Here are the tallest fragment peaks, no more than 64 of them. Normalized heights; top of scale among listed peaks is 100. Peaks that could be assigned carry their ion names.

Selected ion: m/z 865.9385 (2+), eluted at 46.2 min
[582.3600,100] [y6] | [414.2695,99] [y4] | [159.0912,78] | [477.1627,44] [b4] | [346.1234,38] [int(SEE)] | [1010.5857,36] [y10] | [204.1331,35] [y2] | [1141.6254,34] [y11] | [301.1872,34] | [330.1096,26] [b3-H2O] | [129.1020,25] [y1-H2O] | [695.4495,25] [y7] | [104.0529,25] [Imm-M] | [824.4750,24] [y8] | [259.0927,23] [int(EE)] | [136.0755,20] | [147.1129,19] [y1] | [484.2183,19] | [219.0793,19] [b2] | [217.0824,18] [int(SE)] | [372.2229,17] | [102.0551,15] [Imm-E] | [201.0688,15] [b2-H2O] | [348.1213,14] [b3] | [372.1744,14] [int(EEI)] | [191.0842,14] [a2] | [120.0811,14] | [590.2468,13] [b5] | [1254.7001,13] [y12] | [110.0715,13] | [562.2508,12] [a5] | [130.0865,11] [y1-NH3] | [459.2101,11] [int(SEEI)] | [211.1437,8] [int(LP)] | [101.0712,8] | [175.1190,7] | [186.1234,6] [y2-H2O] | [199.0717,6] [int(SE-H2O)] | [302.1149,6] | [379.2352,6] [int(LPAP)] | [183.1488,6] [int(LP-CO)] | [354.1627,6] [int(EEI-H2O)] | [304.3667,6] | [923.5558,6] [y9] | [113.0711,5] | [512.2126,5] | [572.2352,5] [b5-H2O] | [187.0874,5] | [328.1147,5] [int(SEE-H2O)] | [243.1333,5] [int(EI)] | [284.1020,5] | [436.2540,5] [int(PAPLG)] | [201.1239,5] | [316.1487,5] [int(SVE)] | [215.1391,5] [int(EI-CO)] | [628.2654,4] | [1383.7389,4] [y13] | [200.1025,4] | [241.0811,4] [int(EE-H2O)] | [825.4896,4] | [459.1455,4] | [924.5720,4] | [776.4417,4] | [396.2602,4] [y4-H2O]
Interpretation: MSEEIMSVELPAPLGK, probability 99%
Modifications: none
Chemical formula: C75H127N17O25S2
Theoretical neutral mass: 1729.8630 Da
Mass error: -0.3 ppm
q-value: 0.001
Measured neutral mass: 1729.862 Da
Residues the ladder does not order: M1-S2, P11-A12, P13-L14

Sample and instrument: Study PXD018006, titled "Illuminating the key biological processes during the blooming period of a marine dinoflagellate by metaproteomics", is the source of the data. This sample is of Prorocentrum donghaiense origin. The protein sample was treated with trypsin for digestion. Mass spectrometer: Q Exactive HF. Fragmentation method: HCD.